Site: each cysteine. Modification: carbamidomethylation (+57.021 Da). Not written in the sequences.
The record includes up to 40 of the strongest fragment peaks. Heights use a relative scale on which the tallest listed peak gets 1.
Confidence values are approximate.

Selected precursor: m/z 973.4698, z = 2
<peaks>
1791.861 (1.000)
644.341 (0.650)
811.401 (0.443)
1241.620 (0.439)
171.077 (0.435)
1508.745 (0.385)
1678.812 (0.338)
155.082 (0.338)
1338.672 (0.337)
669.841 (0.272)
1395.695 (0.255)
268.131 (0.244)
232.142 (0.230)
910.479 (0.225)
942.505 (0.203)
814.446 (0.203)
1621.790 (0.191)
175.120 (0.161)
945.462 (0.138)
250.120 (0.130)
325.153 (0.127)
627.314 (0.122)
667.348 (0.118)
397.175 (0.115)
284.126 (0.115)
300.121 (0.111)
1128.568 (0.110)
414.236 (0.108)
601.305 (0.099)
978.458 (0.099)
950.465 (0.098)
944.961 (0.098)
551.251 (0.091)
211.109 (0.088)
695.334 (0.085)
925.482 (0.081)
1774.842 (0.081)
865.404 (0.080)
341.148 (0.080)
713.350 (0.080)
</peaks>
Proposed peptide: GPP(+15.99)GP(+15.99)P(+15.99)GPP(+15.99)GEQGLP(+15.99)GLEGR [75%]
Peak identities: y18 1791.86, y6 644.34, y16²⁺ 811.40, y12 1241.62, P(+15.99)G internal 171.08, y15 1508.75, y17 1678.81, b2 155.08, y13 1338.67, y13²⁺ 669.84, y14 1395.70, b3 268.13, y2 232.14, y9 942.51, y8 814.45, y16 1621.79, y1 175.12, y19²⁺ iso1 945.46, b3-H2O 250.12, b4 325.15, y6-NH3 627.31, P(+15.99)GP(+15.99)P(+15.99) internal 397.18, P(+15.99)GP(+15.99) internal 284.13, P(+15.99)GE internal 300.12, y11 1128.57, y19²⁺ 944.96, b6 551.25, PP(+15.99) internal 211.11, y9-NH3 925.48, y18-NH3 1774.84, GP(+15.99)P(+15.99)G internal 341.15

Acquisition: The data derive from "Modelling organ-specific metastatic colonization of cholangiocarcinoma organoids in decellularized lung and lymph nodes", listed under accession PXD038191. Sample from Homo sapiens. Sample details: material: decellularized lung tissue. Proteins were cut into peptides with trypsin. Spectra were recorded on Orbitrap Fusion Lumos using HCD fragmentation.